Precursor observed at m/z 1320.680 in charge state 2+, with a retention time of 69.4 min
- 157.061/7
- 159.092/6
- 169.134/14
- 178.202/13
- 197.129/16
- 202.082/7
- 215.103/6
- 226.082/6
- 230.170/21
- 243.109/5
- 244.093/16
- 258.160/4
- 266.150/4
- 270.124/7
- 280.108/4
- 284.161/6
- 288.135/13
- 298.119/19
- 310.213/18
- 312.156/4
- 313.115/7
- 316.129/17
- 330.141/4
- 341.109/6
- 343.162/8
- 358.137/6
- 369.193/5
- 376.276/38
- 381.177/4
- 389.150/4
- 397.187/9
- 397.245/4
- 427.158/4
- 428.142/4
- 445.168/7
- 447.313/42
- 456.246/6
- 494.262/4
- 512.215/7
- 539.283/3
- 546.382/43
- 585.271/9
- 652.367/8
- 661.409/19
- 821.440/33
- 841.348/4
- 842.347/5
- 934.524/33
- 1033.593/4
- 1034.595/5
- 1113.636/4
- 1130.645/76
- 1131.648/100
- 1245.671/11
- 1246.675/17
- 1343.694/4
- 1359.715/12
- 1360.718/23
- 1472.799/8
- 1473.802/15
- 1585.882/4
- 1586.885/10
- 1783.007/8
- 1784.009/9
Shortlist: {"EWVDQNSPVLLNDPVLC(cam)DVAK(tmt)": "confident"}
Formula: C114[13C]4H187N28[15N]O37S
Monoisotopic mass: 2639.3468 Da
Explained intensity: 82%
Bonds covered: 13 of 20
Neutral mass: 2639.345 Da
Peaks accounted for: [(159.092, "imm(W)"), (169.134, "internal PV-CO"), (197.129, "internal PV"), (202.082, "internal NS"), (215.103, "internal VD"), (230.170, "tag ion"), (243.109, "internal QN"), (244.093, "internal DQ"), (266.150, "internal SPV-H2O"), (284.161, "internal SPV"), (288.135, "a2"), (298.119, "b2-H2O"), (310.213, "internal PVL"), (312.156, "internal DPV"), (316.129, "b2"), (330.141, "internal QNS"), (343.162, "internal VDQ"), (358.137, "internal DQN"), (376.276, "y1"), (389.150, "internal LC(cam)D"), (397.187, "b3-H2O"), (397.245, "internal SPVL"), (445.168, "internal DQNS"), (447.313, "y2"), (456.246, "internal LLND"), (512.215, "b4-H2O"), (546.382, "y3"), (585.271, "internal PVLC(cam)D"), (652.367, "internal PVLLND"), (661.409, "y4"), (821.440, "y5"), (841.348, "b7-H2O"), (934.524, "y6"), (1033.593, "y7"), (1034.595, "y7 M+1"), (1130.645, "y8"), (1131.648, "y8 M+1"), (1245.671, "y9"), (1359.715, "y10"), (1472.799, "y11"), (1473.802, "y11 M+1"), (1585.882, "y12")]

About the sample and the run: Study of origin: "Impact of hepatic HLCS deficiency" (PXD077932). In terms of species, the sample is from Mus musculus. Sample details: run type: fraction series; material: liver; genotype: Hlcs floxed; time: 24 h fasted; tmt mix: eGFP-injected control and iCre-injected Hlcs liver knockout; fraction: 18. Peptides were generated by digestion with trypsin. Fragmentation: HCD; instrument: Orbitrap Fusion Lumos.